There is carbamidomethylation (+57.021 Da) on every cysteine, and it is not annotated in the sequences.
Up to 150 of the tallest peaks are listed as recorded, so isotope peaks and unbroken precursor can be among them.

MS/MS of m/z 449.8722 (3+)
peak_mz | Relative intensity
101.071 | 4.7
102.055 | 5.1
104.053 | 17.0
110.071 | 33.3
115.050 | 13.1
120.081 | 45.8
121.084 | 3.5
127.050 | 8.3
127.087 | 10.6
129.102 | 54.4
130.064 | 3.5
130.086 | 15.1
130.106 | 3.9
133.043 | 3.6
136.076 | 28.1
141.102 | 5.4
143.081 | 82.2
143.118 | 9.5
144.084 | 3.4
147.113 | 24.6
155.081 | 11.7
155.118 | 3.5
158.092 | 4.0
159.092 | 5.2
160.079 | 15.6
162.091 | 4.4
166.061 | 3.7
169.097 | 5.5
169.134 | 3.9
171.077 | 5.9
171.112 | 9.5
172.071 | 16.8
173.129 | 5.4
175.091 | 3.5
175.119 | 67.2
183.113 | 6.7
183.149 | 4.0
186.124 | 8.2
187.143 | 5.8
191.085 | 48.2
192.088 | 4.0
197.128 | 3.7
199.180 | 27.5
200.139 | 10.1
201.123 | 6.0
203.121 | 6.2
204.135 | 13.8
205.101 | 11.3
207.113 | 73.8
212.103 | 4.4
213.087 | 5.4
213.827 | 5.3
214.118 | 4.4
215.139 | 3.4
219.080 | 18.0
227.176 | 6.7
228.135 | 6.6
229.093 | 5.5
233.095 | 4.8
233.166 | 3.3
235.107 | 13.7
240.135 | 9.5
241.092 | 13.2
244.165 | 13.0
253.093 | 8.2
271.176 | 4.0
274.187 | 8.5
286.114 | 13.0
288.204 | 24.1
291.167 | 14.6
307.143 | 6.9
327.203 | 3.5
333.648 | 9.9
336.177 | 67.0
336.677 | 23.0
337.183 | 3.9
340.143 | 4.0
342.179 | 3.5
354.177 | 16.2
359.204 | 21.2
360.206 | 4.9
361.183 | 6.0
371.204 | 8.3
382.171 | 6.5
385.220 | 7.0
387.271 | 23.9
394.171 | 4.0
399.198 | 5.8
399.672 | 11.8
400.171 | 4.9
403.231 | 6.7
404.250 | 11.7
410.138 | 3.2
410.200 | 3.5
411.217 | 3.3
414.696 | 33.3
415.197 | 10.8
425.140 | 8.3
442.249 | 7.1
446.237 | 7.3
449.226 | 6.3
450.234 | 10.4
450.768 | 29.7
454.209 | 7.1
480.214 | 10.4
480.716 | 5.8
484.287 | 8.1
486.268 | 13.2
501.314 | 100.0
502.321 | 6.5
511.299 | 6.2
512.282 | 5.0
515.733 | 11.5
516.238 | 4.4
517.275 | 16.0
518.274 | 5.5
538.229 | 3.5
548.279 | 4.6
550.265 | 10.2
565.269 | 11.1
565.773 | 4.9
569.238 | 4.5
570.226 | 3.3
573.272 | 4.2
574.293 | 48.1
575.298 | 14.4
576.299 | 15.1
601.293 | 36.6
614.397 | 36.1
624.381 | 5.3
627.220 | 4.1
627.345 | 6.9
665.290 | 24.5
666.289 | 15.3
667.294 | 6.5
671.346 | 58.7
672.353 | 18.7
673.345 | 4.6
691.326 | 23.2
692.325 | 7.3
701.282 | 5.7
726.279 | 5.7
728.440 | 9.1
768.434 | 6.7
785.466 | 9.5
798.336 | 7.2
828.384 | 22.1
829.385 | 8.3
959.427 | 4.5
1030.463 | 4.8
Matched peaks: [(147.11, "y1"), (204.14, "y2"), (291.17, "y3"), (404.25, "y4"), (576.30, "y6"), (691.33, "y7"), (828.38, "y8"), (414.70, "y8++"), (959.43, "y9"), (480.21, "y9++"), (1030.46, "y10"), (515.73, "y10++"), (565.27, "y11++"), (219.08, "b2"), (129.10, "y1-H2O"), (130.09, "y1-NH3"), (186.12, "y2-H2O"), (191.09, "a2"), (104.05, "imm M"), (110.07, "imm H"), (130.11, "y1-H2O 13C"), (192.09, "a2 13C"), (415.20, "y8++ 13C"), (480.72, "y9++ 13C"), (516.24, "y10++ 13C"), (565.77, "y11++ 13C"), (692.33, "y7 13C"), (829.39, "y8 13C")]
What it could be:
* SMVAMHDGDLSGK | almost certain
Elemental formula: C54H90N16O20S2
Monoisotopic mass: 1346.5959 Da
Explained intensity: 22%
Protein match: EF-hand domain-containing protein (DPMN_074428, A0A9D3YEZ6)
Protein positions: 197-209

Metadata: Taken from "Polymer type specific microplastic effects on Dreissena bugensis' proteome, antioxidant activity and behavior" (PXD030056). The sample was taken from Dreissena rostriformis bugensis. Sample conditions: material: digestive gland. Protein cleavage by trypsin. MS used: Q Exactive HF-X.